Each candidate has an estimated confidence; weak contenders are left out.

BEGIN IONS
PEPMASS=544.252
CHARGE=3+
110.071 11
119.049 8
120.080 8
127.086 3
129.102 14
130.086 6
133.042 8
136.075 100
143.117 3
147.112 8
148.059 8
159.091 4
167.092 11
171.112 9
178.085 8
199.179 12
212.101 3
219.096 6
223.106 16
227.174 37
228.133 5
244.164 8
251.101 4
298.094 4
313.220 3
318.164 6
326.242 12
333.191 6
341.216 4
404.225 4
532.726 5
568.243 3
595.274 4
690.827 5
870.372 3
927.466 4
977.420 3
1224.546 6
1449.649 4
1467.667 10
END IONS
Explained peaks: 147.112 y(1) +K, 333.191 y(2) +W, 404.225 y(3) +A, 927.466 y(7), 1224.546 y(9) +C(cam)H, 690.827 y(11)^2 +GV, 1467.667 y(12) +S, 251.101 b(2) +YS, 129.102 y(1)-18, 130.086 y(1)-17, 1449.649 y(12)-18, 223.106 a(2), 298.094 internal C(cam)H, 110.071 H immonium, 133.042 C(cam) immonium, 136.075 Y immonium, 159.091 W immonium
Candidate sequences:
1. YSGVC(cam)HTD(cam)LHAWK (about even, 55%)
2. YSGVC(cam)HTDLH(cam)AWK (less likely, 15%)
3. something unlisted (less likely, 30%)
Neutral mass: 1629.734 Da

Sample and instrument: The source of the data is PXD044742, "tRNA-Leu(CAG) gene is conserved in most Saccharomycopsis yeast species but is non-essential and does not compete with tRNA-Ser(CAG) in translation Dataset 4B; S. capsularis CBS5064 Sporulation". The sample material stems from Saccharomycopsis capsularis. Recorded for this sample: strain: CBS 5064; material: cells; treatment: sporulation conditions; medium: YM agar; time: 24 days at 25 °C. The peptides result from digestion with trypsin. Spectrometer: Q Exactive. Charge deconvolution was applied to those fragments whose charge was readable.